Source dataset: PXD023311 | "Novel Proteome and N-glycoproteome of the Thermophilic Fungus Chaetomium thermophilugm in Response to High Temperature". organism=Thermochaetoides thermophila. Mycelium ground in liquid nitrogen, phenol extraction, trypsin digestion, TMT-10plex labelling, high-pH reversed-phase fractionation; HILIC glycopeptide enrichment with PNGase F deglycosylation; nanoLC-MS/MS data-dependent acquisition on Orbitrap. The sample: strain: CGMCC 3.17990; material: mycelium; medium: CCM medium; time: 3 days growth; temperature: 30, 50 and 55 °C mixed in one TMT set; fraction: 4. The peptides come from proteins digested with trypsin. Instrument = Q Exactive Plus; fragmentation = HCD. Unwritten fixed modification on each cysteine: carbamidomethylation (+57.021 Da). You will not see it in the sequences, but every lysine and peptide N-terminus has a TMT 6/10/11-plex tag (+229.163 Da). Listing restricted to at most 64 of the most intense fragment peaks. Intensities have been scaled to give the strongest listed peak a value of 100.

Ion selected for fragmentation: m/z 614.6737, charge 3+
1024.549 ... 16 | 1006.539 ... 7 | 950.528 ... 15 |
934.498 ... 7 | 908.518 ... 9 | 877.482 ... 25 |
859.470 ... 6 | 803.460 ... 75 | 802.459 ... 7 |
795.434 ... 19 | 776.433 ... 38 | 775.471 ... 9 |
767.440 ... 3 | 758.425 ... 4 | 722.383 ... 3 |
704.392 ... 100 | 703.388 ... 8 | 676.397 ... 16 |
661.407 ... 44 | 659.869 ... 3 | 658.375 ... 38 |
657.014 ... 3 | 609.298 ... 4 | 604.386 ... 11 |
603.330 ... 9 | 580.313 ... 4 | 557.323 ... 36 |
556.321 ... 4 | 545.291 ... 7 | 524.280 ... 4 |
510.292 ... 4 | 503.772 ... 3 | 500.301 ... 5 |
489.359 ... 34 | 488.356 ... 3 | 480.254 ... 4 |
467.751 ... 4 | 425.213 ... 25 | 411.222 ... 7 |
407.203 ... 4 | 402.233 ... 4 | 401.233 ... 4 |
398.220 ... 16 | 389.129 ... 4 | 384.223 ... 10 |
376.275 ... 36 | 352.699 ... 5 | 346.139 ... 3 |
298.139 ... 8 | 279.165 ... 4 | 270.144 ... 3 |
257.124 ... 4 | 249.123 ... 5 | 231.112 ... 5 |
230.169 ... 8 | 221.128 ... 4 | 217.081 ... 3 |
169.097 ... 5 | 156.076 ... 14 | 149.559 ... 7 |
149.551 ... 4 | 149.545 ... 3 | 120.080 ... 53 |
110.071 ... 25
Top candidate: EWLHLPAEIVPATH (very high)
Modifications: only the fixed ones | Molecular formula: C84[13C]4H133N20[15N]O22 | Theoretical neutral mass: 1841.0039 Da | Backbone bonds with an ion: 9 of 13 | Specificity: one end was not made by the enzyme
Marked peaks:
110.071,immonium H
156.076,y1
230.169,cleaved tag
257.124,y2
270.144,int PAT
298.139,int PAE
398.220,b4^2+
407.203,y4-18
411.222,int LPAE
425.213,y4
467.751,y9^2+
510.292,int PAEIV
524.280,y5
545.291,b2
603.330,b8^2+
658.375,b3
659.869,b9^2+
767.440,a4
795.434,b4
908.518,b5
934.498,y9